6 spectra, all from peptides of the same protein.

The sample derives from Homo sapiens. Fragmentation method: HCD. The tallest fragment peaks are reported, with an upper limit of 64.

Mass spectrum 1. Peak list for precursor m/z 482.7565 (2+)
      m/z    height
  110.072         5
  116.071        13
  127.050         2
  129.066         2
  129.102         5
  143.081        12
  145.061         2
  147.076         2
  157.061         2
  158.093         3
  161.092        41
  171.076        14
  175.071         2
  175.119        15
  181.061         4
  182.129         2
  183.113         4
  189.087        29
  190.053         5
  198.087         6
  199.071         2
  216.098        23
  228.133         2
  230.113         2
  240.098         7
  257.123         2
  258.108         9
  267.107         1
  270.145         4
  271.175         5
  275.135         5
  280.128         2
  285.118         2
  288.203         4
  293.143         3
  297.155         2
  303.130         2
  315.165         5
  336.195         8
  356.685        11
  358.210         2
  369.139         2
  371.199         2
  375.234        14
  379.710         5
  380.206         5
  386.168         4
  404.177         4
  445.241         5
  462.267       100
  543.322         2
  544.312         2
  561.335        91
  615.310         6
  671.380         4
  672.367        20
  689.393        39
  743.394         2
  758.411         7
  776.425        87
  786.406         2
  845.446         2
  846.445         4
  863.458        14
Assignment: TSSQVSSLR (prob. 99%)
Assignments: internal SS-CO at 147.076; internal SS-H2O at 157.061; y1-NH3 at 158.093; a2 at 161.092; b2-H2O at 171.076; internal SS at 175.071; y1 at 175.119; b2 at 189.087; internal SQ-H2O at 198.087; internal SQ at 216.098; internal QV at 228.133; b3-H2O at 258.108; y2-NH3 at 271.175; internal SSQ-H2O at 285.118; y2 at 288.203; internal SQV-H2O at 297.155; internal SSQ at 303.130; internal SQV at 315.165; y6-H2O++ at 336.195; y3-NH3 at 358.210; y3 at 375.234; y7-H2O++ at 379.710; y7-NH3++ at 380.206; b4-H2O at 386.168; b4 at 404.177; y4-NH3 at 445.241; y4 at 462.267; y5-H2O at 543.322; y5-NH3 at 544.312; y5 at 561.335; y6-H2O at 671.380; y6-NH3 at 672.367; y6 at 689.393; y7-H2O at 758.411; y7 at 776.425; y8-H2O at 845.446; y8 at 863.458

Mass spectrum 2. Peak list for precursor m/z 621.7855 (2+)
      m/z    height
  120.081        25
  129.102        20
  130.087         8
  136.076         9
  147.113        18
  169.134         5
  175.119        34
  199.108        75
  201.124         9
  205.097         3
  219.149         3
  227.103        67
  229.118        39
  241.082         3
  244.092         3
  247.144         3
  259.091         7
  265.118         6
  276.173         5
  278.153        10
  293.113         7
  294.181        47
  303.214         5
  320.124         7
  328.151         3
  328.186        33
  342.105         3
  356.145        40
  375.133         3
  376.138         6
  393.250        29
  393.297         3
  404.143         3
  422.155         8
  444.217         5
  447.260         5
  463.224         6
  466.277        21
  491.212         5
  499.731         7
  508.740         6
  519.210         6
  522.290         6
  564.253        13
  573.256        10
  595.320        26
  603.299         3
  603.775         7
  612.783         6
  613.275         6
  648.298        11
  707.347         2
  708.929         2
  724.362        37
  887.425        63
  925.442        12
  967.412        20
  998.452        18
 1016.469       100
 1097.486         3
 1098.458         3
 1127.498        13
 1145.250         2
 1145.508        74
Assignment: PEEYEEYKR (prob. 99%)
Assignments: Imm-Y at 136.076; y1 at 175.119; a2 at 199.108; b2 at 227.103; internal EE-H2O at 241.082; internal EE at 259.091; internal EY-CO at 265.118; internal EY at 293.113; y2 at 303.214; a3 at 328.151; b3 at 356.145; internal EEY-H2O at 404.143; internal EEY at 422.155; y6++ at 444.217; y3 at 466.277; a4 at 491.212; y7-H2O++ at 499.731; y7++ at 508.740; b4 at 519.210; y8-H2O++ at 564.253; y8++ at 573.256; y4 at 595.320; precursor-H2O++ at 612.783; precursor-NH3++ at 613.275; y5 at 724.362; y6 at 887.425; y7-H2O at 998.452; y7 at 1016.469; y8-H2O at 1127.498; y8 at 1145.508

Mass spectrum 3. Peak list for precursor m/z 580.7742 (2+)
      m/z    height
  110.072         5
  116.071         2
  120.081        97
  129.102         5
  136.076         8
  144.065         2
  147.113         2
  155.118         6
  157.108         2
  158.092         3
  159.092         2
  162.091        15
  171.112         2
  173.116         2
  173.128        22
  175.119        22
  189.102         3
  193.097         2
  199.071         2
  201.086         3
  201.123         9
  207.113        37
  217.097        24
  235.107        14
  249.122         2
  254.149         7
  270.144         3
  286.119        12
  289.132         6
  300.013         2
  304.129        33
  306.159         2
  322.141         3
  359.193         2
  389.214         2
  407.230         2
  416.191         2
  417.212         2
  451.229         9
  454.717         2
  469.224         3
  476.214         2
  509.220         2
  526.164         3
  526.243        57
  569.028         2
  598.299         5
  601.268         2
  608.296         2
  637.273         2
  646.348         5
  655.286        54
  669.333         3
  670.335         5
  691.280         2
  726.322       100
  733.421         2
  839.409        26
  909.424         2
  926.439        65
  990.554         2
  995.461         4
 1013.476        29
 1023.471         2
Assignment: FSSLAEGYMR (prob. 99%)
Assignments: Imm-F at 120.081; Imm-Y at 136.076; y1-H2O at 157.108; y1-NH3 at 158.092; internal SL-CO at 173.128; y1 at 175.119; internal AE at 201.086; internal SL at 201.123; a2 at 207.113; b2-H2O at 217.097; b2 at 235.107; y2-NH3 at 289.132; b3-H2O at 304.129; y2 at 306.159; b3 at 322.141; internal SSLA at 359.193; b4-H2O at 417.212; y8-H2O++ at 454.717; y3 at 469.224; y4-NH3 at 509.220; y4 at 526.243; y5-H2O at 637.273; y5 at 655.286; y6 at 726.322; y7 at 839.409; y8 at 926.439; y9-H2O at 995.461; y9 at 1013.476

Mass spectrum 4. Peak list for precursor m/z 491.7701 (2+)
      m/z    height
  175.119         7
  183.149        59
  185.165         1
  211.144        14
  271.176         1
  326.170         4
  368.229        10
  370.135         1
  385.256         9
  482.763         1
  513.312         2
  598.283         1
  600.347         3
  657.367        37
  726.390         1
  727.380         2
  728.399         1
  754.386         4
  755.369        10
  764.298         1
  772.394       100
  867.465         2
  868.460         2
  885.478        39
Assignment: PLN[Deamidated]GSQPIR (prob. 99%)
Assignments: y1 at 175.119; a2 at 183.149; b2 at 211.144; y2-NH3 at 271.176; b3 at 326.170; y3-NH3 at 368.229; y3 at 385.256; precursor-H2O++ at 482.763; y4 at 513.312; b6 at 598.283; y5 at 600.347; y6 at 657.367; y7-H2O at 754.386; y7-NH3 at 755.369; y7 at 772.394; y8-H2O at 867.465; y8 at 885.478

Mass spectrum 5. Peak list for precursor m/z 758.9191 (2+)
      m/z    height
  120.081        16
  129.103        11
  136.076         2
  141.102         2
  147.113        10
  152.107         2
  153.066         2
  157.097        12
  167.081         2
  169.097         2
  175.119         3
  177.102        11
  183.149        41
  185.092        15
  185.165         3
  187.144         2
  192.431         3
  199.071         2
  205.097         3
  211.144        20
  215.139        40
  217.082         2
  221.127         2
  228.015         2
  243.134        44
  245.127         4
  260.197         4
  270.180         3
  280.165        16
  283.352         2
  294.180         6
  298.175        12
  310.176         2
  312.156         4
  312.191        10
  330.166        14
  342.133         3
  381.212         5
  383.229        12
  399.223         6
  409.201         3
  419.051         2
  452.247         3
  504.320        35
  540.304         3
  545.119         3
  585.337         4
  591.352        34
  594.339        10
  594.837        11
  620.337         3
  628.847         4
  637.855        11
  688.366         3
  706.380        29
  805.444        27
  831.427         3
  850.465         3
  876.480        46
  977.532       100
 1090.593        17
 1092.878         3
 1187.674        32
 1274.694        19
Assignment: LESPITAVDSPFLK (prob. 99%)
Assignments: Imm-F at 120.081; y1-H2O at 129.103; y1 at 147.113; internal SP-CO at 157.097; internal SP-H2O at 167.081; internal PI-CO at 183.149; internal SP at 185.092; internal ES-H2O at 199.071; internal PI at 211.144; a2 at 215.139; internal ES at 217.082; b2 at 243.134; internal PF at 245.127; y2 at 260.197; internal SPI-H2O at 280.165; internal PIT-H2O at 294.180; internal SPI at 298.175; b3-H2O at 312.156; internal PIT at 312.191; b3 at 330.166; internal PITA at 383.229; internal SPIT at 399.223; y4 at 504.320; b5 at 540.304; y11-H2O++ at 585.337; y5 at 591.352; y11++ at 594.339; y11++ 13C at 594.837; y12-H2O++ at 628.847; y12++ at 637.855; y6-H2O at 688.366; y6 at 706.380; y7 at 805.444; y8 at 876.480; y9 at 977.532; y11 at 1187.674; y12 at 1274.694

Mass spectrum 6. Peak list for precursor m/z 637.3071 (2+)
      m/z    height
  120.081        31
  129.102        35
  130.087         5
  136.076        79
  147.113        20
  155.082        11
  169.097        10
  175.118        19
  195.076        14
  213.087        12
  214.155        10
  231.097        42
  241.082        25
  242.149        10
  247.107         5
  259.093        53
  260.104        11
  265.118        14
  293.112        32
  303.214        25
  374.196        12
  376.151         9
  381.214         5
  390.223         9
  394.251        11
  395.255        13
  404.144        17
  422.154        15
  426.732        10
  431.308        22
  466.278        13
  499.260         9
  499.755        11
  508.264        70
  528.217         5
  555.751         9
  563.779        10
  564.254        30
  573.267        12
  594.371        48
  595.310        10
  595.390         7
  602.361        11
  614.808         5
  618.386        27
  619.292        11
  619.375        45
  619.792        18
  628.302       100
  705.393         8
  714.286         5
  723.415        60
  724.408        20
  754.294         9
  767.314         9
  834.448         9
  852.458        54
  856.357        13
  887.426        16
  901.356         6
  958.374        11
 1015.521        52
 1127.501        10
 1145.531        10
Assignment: EEYEEYKRK (prob. 99%)
Assignments: y1-H2O at 129.102; y1-NH3 at 130.087; Imm-Y at 136.076; y1 at 147.113; a2 at 231.097; b2-H2O at 241.082; b2 at 259.093; internal EY-CO at 265.118; internal EY at 293.112; y2 at 303.214; b3-H2O at 404.144; b3 at 422.154; y6++ at 426.732; y3 at 431.308; y7-H2O++ at 499.260; y7-NH3++ at 499.755; y7++ at 508.264; y8-H2O++ at 563.779; b8++ at 564.254; y4 at 594.371; precursor-H2O++ at 628.302; y5 at 723.415; y6-H2O at 834.448; y6 at 852.458; y7 at 1015.521; b8 at 1127.501

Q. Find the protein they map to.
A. Protein FAM221A (FAM221A, A4D161).

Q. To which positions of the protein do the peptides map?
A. PEEYEEYKR (35-43), EEYEEYKRK (36-44), PLNGSQPIR (115-123), FSSLAEGYMR (197-206), LESPITAVDSPFLK (220-233), TSSQVSSLR (251-259).

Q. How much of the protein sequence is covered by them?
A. They account for 52 of the protein's 298 residues (17%).